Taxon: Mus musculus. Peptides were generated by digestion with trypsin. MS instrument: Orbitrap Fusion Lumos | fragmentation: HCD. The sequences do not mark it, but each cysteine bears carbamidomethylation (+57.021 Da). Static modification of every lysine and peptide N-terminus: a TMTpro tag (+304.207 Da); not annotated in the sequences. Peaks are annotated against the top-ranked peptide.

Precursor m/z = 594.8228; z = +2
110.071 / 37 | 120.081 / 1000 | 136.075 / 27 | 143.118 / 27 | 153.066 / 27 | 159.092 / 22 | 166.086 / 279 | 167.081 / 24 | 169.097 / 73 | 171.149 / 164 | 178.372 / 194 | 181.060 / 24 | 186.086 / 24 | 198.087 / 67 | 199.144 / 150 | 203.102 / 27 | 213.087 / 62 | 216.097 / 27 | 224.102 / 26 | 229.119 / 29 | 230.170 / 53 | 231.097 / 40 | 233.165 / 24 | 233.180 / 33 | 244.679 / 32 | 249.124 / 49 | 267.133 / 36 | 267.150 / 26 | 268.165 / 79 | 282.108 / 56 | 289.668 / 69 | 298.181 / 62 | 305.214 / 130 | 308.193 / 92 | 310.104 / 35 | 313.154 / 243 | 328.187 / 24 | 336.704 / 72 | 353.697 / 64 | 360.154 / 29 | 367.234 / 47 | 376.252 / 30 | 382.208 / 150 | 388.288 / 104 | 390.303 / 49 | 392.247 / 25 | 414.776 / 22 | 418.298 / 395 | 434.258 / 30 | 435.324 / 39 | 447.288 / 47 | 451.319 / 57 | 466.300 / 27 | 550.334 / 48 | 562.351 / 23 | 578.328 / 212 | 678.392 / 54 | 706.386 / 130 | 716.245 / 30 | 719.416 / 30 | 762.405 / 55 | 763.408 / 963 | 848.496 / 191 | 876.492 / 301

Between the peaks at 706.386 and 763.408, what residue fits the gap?
Subtraction gives 57.022, which matches the residue mass of glycine (G) (57.021).

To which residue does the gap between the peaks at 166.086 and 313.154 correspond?
The spacing comes out at 147.068. That corresponds to phenylalanine (F), residue mass 147.068.

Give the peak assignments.
166.086 -> y1 | 313.154 -> y2 | 418.298 -> b1 | 578.328 -> b2 | 706.386 -> b3 | 763.408 -> b4 | 876.492 -> b5 | 390.303 -> a1 | 550.334 -> a2 | 678.392 -> a3 | 848.496 -> a5 | 186.086 -> internal-QG | 120.081 -> imm(F) | 305.214 -> cleaved tag

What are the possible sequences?
LCQGLFF
ID confidence: confident

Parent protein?
Hypoxia up-regulated protein 1 (Hyou1, Q9JKR6), residues 804 to 810.

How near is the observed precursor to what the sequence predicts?
With a calculated m/z of 594.8240, the error comes to -1.9 ppm.